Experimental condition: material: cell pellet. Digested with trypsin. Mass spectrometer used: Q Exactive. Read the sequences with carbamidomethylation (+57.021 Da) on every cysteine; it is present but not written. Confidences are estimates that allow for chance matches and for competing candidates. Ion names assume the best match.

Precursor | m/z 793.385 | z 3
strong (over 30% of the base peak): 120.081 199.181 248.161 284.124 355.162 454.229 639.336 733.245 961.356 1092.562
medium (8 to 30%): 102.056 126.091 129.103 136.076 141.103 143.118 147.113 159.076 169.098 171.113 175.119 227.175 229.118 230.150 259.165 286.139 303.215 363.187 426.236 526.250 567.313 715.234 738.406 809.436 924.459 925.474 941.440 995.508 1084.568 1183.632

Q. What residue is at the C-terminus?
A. Lysine, written K.

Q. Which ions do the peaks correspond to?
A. {"1092.562": "y10", "355.162": "PADA internal", "284.124": "PAD internal", "248.161": "y2", "454.229": "y8-NH3²⁺", "639.336": "y5", "199.181": "a2", "141.103": "PA-CO internal", "136.076": "immonium Y", "526.250": "y4", "995.508": "y9", "102.056": "immonium E", "129.103": "y1-H2O", "924.459": "y8", "169.098": "PA internal", "809.436": "y7", "363.187": "y3", "567.313": "PADAVL internal", "147.113": "y1", "286.139": "DAV internal", "227.175": "b2", "143.118": "AV-CO internal", "230.150": "y2-H2O", "738.406": "y6", "229.118": "VE internal", "171.113": "AV internal"}

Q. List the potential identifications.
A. LLPDGSM[Oxidation]GGDVEVPADAVLYDTK
Confidence: confident, 99%

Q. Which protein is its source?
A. Solute-binding protein family 5 domain-containing protein (TPHV1_70020, A0A0B7GZT4, Treponema phagedenis), residues 481 to 503; the same sequence is also encoded elsewhere (other genes: 1).

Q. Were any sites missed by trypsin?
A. Missed sites: 0.